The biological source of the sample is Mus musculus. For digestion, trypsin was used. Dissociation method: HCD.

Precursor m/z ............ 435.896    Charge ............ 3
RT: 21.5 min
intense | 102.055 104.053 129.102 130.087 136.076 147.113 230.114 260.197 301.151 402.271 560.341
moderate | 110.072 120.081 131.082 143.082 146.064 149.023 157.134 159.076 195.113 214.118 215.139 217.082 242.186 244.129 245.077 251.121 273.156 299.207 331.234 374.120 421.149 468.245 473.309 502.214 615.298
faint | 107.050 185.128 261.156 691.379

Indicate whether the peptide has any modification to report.
No, there is none to report.

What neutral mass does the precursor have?
1304.666 Da. Working: subtract the proton mass 1.00728 from the m/z, then multiply by 3.

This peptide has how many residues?
Residue count: 12.

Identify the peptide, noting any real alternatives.
LKDEEMSAAAIK - almost certain, 99%

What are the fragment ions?
immonium E 102.055, immonium M 104.053, y1-H2O 129.102, y1-NH3 130.087, internal SA-CO 131.082, internal AA 143.082, y1 147.113, internal AI-CO 157.134, internal SA 159.076, internal AI 185.128, internal AAA 214.118, internal DE-CO 217.082, internal SAA 230.114, b2 242.186, internal KD 244.129, internal DE 245.077, y2 260.197, internal SAAA 301.151, y3 331.234, internal DEE 374.120, y4 402.271, b4-H2O 468.245, y5 473.309, internal KDEE 502.214, y6 560.341, b5 615.298, y7 691.379

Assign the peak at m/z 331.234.
At m/z 331.234 the ion is y3, which denotes the last 3 residues (AIK), charge 1+.

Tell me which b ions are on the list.
b2 and b5.

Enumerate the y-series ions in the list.
y1, y2, y3, y4, y5, y6 and y7.

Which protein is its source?
Rho-associated protein kinase 2 (Rock2, P70336), residues 1006 to 1017.